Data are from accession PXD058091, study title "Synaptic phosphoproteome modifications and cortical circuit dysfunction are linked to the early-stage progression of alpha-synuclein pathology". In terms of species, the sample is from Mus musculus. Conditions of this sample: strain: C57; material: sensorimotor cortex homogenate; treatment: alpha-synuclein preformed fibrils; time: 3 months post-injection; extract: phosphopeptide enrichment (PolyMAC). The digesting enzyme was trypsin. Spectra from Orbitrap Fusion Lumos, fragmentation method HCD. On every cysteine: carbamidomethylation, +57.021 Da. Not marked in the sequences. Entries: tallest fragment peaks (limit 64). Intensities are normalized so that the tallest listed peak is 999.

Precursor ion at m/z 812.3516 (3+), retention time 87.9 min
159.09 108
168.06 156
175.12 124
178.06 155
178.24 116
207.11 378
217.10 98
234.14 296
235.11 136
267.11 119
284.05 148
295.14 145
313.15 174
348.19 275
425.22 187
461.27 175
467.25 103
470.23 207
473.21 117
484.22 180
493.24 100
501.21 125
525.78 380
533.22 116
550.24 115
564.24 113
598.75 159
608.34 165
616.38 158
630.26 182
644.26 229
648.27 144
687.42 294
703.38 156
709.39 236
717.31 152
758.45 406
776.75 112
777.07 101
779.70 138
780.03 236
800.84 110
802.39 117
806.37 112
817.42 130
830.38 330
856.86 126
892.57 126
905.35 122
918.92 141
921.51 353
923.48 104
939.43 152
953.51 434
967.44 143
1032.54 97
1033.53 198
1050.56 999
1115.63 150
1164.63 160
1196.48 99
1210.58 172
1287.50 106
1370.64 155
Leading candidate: FSEHFS(+79.97)IHCCPPFTFLNSK [confident]
PTMs: phosphorylation on S6
Chemical formula: C108H152N27O32PS2
Monoisotopic mass: 2434.0276 Da
Mass error: +2.2 ppm
Cleavages seen: 12 of 18
Protein: Myelin-associated oligodendrocyte basic protein (Mobp, Q9D2P8)
Residues: 18-36
Neutral mass: 2434.033 Da
Order taken from the database: F1-S2, E3-H4, S6-H8, P12-F13, S18-K19
Peak assignments:
y2+: 234.14
y3+: 348.19
y4+: 461.27
y5+: 608.34
y6+: 709.39
y8+: 953.51
y9+: 1050.56
y9++: 525.78
y10+: 1210.58
b2+: 235.11
b4+: 501.21
b5+: 648.27
b8++: 533.22
y9-H2O+: 1032.54
y9-NH3+: 1033.53
y15-H3PO4++: 918.92
b2-H2O+: 217.10
b7-H3PO4+: 830.38
b8-H3PO4+: 967.44
b8-H3PO4++: 484.22
b9-H3PO4++: 564.24
b10-H3PO4+: 1287.50
b10-H3PO4++: 644.26
b14-H2O++: 905.35
a2+: 207.11
a4+: 473.21
internal-EH: 267.11
internal-PFTF: 493.24
internal-PPFTFL: 703.38